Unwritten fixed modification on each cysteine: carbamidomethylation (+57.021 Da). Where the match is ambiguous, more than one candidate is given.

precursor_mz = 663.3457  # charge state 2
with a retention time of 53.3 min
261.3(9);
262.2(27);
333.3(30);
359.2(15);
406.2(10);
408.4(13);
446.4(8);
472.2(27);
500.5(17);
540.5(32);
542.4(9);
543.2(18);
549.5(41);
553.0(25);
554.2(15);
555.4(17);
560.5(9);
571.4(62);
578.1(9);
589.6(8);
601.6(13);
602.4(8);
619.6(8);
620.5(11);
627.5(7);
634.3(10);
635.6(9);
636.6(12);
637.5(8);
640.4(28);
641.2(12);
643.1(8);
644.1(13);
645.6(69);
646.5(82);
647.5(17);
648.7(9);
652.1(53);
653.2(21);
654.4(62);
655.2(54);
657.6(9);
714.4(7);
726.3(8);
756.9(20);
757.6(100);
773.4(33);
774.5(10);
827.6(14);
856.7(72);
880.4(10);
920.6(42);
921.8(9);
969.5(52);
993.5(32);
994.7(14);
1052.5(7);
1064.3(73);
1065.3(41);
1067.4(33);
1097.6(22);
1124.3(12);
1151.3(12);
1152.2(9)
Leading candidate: (ac)-SLYFVNNIASR (prob. 99%)
Calculated monoisotopic mass: 1324.6776 Da | Precursor mass error: -0.5 ppm | Protein: Intraflagellar transport protein 140 (Tb10.61.2260, Q388F5) | Taxon: Trypanosoma brucei | Neutral mass: 1324.677 Da | Residues whose order the peaks leave open: S1-Y3, S10-R11
Peaks accounted for:
262.2,y2
333.3,y3
406.2,b3
446.4,y4
542.4,y9 2+ or y5-H2O
543.2,y5-NH3
560.5,y5
634.3,b5-H2O
652.1,b5
653.2,b5 M+1
654.4,prec-H2O 2+
773.4,y7
774.5,y7 M+1
880.4,b7
920.6,y8
921.8,y8 M+1
993.5,b8
994.7,b8 M+1
1064.3,b9
1065.3,b9 M+1

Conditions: organism=Trypanosoma brucei. Digestion: trypsin. Measured on LTQ Orbitrap (CID). The fragment scans are low resolution (about ±0.5 m/z).